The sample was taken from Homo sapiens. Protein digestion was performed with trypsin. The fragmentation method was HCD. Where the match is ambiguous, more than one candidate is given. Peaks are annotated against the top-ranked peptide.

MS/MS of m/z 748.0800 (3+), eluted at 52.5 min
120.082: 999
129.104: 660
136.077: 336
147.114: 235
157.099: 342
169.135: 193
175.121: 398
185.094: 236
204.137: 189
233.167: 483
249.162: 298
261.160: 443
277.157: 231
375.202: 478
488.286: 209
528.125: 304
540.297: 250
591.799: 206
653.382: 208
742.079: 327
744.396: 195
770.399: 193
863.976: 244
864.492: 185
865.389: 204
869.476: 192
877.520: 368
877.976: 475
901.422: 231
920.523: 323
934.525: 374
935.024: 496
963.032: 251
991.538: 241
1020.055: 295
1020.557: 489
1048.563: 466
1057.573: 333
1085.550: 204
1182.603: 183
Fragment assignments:
y1 +K 147.114
y2 +G 204.137
y3 +G 261.160
y5 +GG 375.202
y6 +I 488.286
b7 770.399
b8 +V 869.476
b13 2+ 744.396
b16 2+ +APV 877.976
b17 2+ +I 934.525
b18 2+ +G 963.032
b19 2+ +G 991.538
b20 2+ +G 1020.055
b21 2+ +G 1048.563
y1-H2O 129.104
prec-H2O 3+ 742.079
imm(F) 120.082
imm(Y) 136.077
b17 2+ isotope 935.024
b20 2+ isotope 1020.557
Peptide: (pyro)-QAARFVNVLGYERAPVIGGGGK
Probability correct: 0.90
PTMs: cyclisation to pyroglutamate on the N-terminus | Chemical formula: C101H160N30O28 | Monoisotopic mass: 2241.2018 Da | Explained intensity: 58% | Taxon: Homo sapiens | Neutral mass: 2241.218 Da | Residues the ladder does not order: Q1-N7, L9-R13, A14-V16